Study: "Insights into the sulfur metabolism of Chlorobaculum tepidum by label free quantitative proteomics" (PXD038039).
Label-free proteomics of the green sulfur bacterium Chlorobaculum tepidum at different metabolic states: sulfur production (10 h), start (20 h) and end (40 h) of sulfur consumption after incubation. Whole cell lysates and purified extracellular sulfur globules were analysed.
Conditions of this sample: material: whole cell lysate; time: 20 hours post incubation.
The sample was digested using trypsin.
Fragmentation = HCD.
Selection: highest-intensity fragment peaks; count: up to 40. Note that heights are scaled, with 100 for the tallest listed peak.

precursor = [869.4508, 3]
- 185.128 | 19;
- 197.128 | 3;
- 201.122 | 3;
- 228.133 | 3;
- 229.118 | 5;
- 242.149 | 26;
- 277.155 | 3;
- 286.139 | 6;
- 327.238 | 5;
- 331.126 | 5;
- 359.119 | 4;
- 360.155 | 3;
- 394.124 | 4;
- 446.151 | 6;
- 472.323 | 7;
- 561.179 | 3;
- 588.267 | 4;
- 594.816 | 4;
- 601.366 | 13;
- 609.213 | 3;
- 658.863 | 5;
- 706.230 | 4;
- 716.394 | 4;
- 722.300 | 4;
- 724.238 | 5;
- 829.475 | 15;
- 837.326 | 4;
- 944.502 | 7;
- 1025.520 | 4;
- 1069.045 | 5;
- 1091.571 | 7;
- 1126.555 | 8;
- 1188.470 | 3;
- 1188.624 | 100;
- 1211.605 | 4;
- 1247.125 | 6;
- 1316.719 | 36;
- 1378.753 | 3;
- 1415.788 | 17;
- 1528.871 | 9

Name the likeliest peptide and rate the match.
IAGLDSGADDYLVKPFDLDELLAR (almost certain, 99%)

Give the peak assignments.
1188.624: y10; 1316.719: y11; 242.149: b3; 185.128: b2; 1415.788: y12; 829.475: y7; 601.366: y5; 1528.871: y13; 1126.555: y20 2+; 944.502: y8; 472.323: y4; 1091.571: y9; 286.139: internal GLD; 1247.125: y23 2+; 331.126: internal DSGA; 658.863: y11 2+; 1069.045: y19 2+; 229.118: internal LD; 394.124: internal DDY; 1211.605: y22 2+; 594.816: y10 2+; 1025.520: y18 2+; 359.119: internal GADD; 716.394: y6; 588.267: internal PFDLD; 277.155: internal YL; 360.155: internal PFD; 201.122: internal LD-CO

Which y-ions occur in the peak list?
y4, y5, y6, y7, y8, y9, y10, y11, y12, y13, y18, y19, y20, y22 and y23.

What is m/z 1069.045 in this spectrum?
At m/z 1069.045 the ion is y19 2+, which denotes the last 19 residues (SGADDYLVKPFDLDELLAR), charge 2+.

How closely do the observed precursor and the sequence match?
From the calculated m/z, 869.4498, an error of +1.2 ppm follows.